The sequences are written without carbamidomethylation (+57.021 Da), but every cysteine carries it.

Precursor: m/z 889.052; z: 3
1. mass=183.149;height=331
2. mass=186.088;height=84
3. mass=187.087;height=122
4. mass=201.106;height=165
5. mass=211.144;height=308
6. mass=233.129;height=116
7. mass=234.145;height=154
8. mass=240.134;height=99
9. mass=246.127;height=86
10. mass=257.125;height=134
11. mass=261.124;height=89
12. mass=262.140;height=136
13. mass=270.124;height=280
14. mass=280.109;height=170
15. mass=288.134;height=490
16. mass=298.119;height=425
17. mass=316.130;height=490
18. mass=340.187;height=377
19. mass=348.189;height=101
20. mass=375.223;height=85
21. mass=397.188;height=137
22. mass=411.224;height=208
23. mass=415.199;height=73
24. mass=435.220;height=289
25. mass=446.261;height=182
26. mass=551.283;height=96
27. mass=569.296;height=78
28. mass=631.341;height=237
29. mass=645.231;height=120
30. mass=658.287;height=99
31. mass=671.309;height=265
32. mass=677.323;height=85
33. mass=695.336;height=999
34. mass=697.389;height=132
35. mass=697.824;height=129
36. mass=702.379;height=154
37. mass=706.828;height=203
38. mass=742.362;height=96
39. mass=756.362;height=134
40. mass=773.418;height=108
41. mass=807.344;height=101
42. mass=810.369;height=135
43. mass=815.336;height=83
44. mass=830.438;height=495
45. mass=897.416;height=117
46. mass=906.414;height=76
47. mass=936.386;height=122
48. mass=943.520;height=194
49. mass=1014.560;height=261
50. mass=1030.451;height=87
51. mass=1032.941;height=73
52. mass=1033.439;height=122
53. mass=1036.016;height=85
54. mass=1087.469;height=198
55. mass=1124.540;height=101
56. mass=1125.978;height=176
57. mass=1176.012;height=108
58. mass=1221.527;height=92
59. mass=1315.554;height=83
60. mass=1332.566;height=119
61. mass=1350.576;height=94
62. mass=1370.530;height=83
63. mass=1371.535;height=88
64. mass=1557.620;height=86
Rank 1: EWVWGYREDEPMGGYDPYSNSK
Confidence in the match: high, 99%
PTMs: none
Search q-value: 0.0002
Precursor neutral mass: 2664.134 Da
Peak labels:
234.15,y2
348.19,y3
435.22,y4
695.34,y6
810.37,y7
1030.45,y9
1087.47,y10
1315.55,y12
1032.94,y18^2+
1125.98,y19^2+
316.13,b2
415.20,b3
1221.53,b9
1350.58,b10
677.32,y6-18
298.12,b2-18
397.19,b3-18
1332.57,b10-18
288.13,a2
1033.44,y18^2+ 13C

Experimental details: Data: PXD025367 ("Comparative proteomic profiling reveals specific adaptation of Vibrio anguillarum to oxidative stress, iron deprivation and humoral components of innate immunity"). Material from Vibrio anguillarum was analysed. Digestion protease: trypsin. Tandem mass spectra were obtained on Q Exactive by means of HCD fragmentation.